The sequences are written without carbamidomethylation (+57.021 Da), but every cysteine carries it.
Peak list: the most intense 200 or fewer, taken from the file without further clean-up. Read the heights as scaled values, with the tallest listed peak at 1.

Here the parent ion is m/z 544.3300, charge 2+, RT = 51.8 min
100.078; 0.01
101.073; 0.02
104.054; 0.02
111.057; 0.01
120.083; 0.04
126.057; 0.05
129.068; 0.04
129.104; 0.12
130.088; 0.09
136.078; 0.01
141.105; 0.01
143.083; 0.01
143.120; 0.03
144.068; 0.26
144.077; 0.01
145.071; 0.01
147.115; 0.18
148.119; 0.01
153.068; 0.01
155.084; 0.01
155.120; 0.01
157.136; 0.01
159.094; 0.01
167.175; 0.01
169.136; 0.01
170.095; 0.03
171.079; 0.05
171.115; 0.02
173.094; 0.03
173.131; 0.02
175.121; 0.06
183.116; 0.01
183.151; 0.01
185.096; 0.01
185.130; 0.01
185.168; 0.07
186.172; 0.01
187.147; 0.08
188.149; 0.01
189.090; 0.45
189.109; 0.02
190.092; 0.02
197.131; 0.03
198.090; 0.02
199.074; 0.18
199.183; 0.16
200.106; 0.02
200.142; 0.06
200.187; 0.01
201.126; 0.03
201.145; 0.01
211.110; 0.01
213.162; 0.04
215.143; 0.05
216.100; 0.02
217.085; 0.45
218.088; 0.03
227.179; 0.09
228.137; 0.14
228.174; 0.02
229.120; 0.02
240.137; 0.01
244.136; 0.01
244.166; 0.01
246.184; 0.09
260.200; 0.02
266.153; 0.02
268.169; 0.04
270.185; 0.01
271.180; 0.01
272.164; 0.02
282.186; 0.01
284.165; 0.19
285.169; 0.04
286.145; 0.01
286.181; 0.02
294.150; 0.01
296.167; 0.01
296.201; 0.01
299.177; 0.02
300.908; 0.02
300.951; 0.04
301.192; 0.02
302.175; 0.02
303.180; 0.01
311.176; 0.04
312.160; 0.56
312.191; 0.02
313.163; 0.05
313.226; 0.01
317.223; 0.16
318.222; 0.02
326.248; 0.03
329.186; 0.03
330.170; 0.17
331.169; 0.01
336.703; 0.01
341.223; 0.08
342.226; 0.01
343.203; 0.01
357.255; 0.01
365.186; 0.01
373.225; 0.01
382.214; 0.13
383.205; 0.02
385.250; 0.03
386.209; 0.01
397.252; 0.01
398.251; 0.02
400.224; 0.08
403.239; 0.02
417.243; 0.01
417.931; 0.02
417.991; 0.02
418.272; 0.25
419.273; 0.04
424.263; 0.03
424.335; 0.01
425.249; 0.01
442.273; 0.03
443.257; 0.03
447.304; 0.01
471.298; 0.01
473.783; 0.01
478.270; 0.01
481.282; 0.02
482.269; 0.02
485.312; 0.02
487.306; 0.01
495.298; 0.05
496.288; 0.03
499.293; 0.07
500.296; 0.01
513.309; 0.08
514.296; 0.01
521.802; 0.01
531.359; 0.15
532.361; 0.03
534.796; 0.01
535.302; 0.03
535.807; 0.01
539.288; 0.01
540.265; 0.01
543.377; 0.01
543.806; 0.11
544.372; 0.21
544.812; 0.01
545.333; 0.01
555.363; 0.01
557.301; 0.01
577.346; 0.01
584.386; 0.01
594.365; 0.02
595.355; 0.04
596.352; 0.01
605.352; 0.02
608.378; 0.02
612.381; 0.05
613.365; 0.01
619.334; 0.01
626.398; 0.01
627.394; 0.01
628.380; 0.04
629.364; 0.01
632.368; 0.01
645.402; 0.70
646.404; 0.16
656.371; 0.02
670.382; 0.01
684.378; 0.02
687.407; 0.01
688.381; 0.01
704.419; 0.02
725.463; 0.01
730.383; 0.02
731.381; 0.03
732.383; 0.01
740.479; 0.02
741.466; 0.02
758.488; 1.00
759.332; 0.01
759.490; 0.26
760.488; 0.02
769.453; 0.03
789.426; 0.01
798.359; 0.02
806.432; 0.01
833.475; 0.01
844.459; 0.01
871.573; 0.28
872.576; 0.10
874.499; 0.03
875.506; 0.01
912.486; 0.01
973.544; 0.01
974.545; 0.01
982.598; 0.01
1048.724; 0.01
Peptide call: DTILNITAVK 99%
Modifications: none; Monoisotopic mass: 1086.6285 Da; Bond coverage: 8 of 9; Neutral mass: 1086.645 Da; Residues the ladder does not order: D1-T2
Annotation:
y_1-H2O: 129.104
y_1-NH3: 130.088
internal-AV-CO: 143.120
y_1: 147.115
y_1 M+1: 148.119
internal-TA-H2O: 155.084
internal-AV: 171.115
internal-TA: 173.094
internal-TI-CO: 187.147
internal-TI-CO M+1: 188.149
a_2: 189.090
a_2 M+1: 190.092
internal-TI-H2O: 197.131
b_2-H2O: 199.074
internal-IL-CO: 199.183
internal-LN-CO: 200.142
internal-IL-CO M+1: 200.187
internal-LN-CO M+1: 201.145
internal-TI: 215.143
b_2: 217.085
b_2 M+1: 218.088
internal-IL: 227.179
internal-LN: 228.137
y_2-H2O: 228.174
y_2: 246.184
internal-ITA-H2O: 268.169
internal-TAV: 272.164
internal-ITA: 286.181
a_3: 302.175
internal-NIT-H2O: 311.176
b_3-H2O: 312.160
b_3-H2O M+1: 313.163
y_3: 317.223
internal-NIT: 329.186
b_3: 330.170
internal-ILN: 341.223
internal-ILN M+1: 342.226
internal-ITAV: 385.250
internal-NITA: 400.224
y_4: 418.272
y_4 M+1: 419.273
b_4-H2O: 425.249
internal-TILN: 442.273
b_4: 443.257
y_5: 531.359
y_5 M+1: 532.361
b_5-H2O: 539.288
b_5: 557.301
y_6-H2O: 627.394
y_6-NH3: 628.380
y_6: 645.402
y_6 M+1: 646.404
b_6: 670.382
y_7-H2O: 740.479
y_7-NH3: 741.466
y_7: 758.488
y_7 M+1: 759.490
y_7 M+2: 760.488
y_8: 871.573
y_8 M+1: 872.576

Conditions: Experimental condition: material: bacterial cells; medium: meat simulation medium; time: exponential growth phase. The protease here was trypsin. Acquisition details: instrument Q Exactive HF-X, fragmentation HCD.